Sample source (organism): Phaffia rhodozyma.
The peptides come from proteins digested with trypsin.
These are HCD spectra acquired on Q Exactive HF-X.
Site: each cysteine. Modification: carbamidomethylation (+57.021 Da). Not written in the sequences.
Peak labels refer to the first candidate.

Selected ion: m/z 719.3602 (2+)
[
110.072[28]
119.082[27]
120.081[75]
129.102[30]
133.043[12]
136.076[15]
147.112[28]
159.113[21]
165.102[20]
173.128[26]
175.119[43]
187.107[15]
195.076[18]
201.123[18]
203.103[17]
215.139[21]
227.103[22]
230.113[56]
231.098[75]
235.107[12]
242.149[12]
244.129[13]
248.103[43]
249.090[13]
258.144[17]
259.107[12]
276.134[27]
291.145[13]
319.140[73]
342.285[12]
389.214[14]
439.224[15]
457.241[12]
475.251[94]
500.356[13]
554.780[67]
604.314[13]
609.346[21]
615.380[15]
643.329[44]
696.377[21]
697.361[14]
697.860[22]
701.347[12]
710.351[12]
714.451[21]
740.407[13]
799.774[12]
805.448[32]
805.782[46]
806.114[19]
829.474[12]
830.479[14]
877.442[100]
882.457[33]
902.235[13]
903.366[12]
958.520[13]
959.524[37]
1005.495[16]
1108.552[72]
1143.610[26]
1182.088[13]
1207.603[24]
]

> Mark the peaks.
imm. H = 110.07; y1 = 175.12; a2 = 203.10; b2 = 231.10; y9^2 = 554.78; y10^2 = 604.31; y5 = 609.35; y6 = 696.38; prec-H2O^2 = 710.35; y7 = 882.46; y9 = 1108.55

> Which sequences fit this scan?
TEVPEWSPLSHR
Conf.: high
Another precursor seems to contribute: TQTM[Oxidation]EDVDVILR (2+), giving b2 = 230.11; y4 = 500.36; y5 = 615.38; y6 = 714.45; y7 = 829.47; y8 = 958.52